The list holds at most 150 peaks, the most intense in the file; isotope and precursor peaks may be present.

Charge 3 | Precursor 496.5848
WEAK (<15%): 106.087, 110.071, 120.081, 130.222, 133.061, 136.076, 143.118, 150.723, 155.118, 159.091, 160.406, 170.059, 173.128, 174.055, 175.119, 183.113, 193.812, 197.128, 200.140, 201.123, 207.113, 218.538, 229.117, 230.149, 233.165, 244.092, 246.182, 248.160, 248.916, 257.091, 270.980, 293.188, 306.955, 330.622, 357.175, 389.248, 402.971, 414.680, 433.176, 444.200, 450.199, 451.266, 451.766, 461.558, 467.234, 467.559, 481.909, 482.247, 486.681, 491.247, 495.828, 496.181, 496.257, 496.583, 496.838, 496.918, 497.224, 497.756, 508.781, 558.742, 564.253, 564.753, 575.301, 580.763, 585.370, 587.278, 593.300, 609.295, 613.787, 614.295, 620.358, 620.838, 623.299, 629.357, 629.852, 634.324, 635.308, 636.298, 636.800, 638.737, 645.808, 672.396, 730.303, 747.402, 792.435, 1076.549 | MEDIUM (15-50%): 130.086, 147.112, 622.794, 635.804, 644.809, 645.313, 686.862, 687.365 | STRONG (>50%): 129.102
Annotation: y1-H2O (129.102), y1 (147.112), y12^2 (644.809), y1-NH3 (130.086), y12-H2O^2 (635.804), y12^2+i (645.313), imm(Y) (136.076), b11^2 (564.253), y12-NH3^2 (636.298), prec^3 (496.583), b2-NH3 (183.113), y11^2 (609.295), b11^2+i (564.753), prec^3+i (496.918), b8^2 (414.680), y2 (248.160), y12-NH3^2+i (636.800), b2 (200.140), b9^2 (450.199), y2-H2O (230.149)
Proposed peptide: AKAYGVAEAVELTK and a calcium ion in place of two protons (+37.947 Da), position not fixed by the fragments
ID confidence: 0.90
Observed mass: 1486.733 Da

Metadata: Organism of origin: Bacillus atrophaeus ATCC 9372. Sample conditions: strain: ATCC 9372; material: spores; extract: SDS-PAGE single band, trypsin digest. The proteins were cleaved with trypsin. Instrument = Q Exactive HF.